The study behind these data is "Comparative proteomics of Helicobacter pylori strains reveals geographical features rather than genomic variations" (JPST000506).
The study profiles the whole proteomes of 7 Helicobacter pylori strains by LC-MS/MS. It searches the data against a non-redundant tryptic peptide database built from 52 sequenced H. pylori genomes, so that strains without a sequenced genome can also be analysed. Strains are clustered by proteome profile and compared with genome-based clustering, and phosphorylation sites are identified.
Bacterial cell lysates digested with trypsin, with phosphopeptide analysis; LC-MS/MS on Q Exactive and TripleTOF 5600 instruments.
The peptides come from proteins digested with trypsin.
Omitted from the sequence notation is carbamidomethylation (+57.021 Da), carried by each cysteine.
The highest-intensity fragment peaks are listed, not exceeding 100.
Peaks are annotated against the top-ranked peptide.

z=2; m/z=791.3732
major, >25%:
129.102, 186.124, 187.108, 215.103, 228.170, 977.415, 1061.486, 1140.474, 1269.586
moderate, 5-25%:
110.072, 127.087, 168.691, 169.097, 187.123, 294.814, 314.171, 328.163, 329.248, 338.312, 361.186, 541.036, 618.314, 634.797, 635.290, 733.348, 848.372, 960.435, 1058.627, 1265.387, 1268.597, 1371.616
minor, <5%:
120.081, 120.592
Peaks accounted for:
ion	m/z
y5	618.31
y6	733.35
y7	848.37
y8	977.42
y9	1140.47
y10^2+	634.80
b2	215.10
b3	314.17
a2	187.11
int. VK	228.17
Plausible peptides: {"DVVKYEDDESLNR": "99%"}
Formula: C66H104N18O27; Monoisotopic mass: 1580.7318 Da; Mass error: +0.0 ppm; Matched intensity: 49%; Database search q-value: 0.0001; Source protein: Peptide methionine sulfoxide reductase MsrA/MsrB (msrAB, O25011); Location: 275-287; Species: Helicobacter pylori; Neutral mass: 1580.732 Da